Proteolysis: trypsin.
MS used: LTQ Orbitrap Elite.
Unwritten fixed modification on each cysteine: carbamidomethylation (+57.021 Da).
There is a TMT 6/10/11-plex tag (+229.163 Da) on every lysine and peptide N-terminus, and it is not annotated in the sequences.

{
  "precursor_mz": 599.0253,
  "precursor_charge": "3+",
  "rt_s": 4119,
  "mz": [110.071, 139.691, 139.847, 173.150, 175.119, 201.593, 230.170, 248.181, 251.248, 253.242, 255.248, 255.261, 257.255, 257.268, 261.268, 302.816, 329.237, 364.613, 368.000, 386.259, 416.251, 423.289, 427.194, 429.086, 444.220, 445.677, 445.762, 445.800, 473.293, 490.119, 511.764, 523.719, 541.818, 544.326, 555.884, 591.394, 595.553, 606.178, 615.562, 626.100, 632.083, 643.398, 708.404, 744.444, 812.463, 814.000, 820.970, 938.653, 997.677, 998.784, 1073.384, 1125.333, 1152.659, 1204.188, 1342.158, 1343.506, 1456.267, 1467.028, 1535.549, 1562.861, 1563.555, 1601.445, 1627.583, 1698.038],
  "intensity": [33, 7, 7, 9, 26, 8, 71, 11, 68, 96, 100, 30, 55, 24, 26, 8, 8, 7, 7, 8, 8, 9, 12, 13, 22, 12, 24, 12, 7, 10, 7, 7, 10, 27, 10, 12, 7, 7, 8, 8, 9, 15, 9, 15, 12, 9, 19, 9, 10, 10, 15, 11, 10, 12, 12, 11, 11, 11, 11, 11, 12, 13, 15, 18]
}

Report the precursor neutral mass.
By the relation M = (m/z − 1.00728) × 3, M is 1794.054 Da.

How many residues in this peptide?
A total of 13 residues.

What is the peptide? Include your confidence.
VGSAVTHLKPGDR
Est. probability: 0.99
Could also be: nothing close

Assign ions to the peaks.
175.119: y1; 444.220: y4; 1152.659: y8; 329.237: b1; 386.259: b2; 473.293: b3; 544.326: b4; 643.398: b5; 744.444: b6; 427.194: y4-NH3; 110.071: Imm-H; 230.170: intact tag

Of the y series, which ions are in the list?
y1, y4 and y8.

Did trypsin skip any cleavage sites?
Zero missed sites.

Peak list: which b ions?
b1, b2, b3, b4, b5 and b6.